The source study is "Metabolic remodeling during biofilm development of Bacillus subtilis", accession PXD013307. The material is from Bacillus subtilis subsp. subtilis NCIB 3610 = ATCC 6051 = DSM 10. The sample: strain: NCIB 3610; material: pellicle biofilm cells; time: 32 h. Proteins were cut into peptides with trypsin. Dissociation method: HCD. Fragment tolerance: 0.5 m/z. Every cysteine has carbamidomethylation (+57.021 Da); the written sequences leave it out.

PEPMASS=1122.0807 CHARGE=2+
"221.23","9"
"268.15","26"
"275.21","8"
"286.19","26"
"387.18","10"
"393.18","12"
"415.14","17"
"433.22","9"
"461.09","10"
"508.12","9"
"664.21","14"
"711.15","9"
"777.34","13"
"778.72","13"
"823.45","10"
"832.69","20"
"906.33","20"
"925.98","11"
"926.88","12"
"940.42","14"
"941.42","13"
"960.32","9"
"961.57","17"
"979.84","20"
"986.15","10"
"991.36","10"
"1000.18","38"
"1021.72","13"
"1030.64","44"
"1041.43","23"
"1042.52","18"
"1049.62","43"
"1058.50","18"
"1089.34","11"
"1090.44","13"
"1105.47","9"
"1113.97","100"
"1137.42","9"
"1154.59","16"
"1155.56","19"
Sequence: ALTFFNEHELTYLRDFVK (99%)
Modified residues: none; Molecular formula: C106H155N25O29; Intensity explained: 47%; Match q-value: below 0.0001; Protein: Glucose-6-phosphate isomerase (pgi, P80860); Location: 11-28; Measured neutral mass: 2242.147 Da; Stretches of unproven order: A1-T3, F5-H8, F16-K18
Peak assignments:
"221.23","9" unassigned
"268.15","26" b(3)-H2O
"275.21","8" unassigned
"286.19","26" b(3)
"387.18","10" unassigned
"393.18","12" y(3)
"415.14","17" b(4)-H2O
"433.22","9" b(4)
"461.09","10" unassigned
"508.12","9" y(4)
"664.21","14" y(5)
"711.15","9" unassigned
"777.34","13" y(6)
"778.72","13" unassigned
"823.45","10" b(7) or y(13)-H2O^2
"832.69","20" unassigned
"906.33","20" unassigned
"925.98","11" b(15)^2
"926.88","12" unassigned
"940.42","14" y(7)
"941.42","13" unassigned
"960.32","9" b(8)
"961.57","17" unassigned
"979.84","20" unassigned
"986.15","10" unassigned
"991.36","10" unassigned
"1000.18","38" unassigned
"1021.72","13" unassigned
"1030.64","44" unassigned
"1041.43","23" y(8)
"1042.52","18" y(8) isotope
"1049.62","43" unassigned
"1058.50","18" unassigned
"1089.34","11" b(9)
"1090.44","13" unassigned
"1105.47","9" unassigned
"1113.97","100" p-NH3^2
"1137.42","9" unassigned
"1154.59","16" y(9)
"1155.56","19" unassigned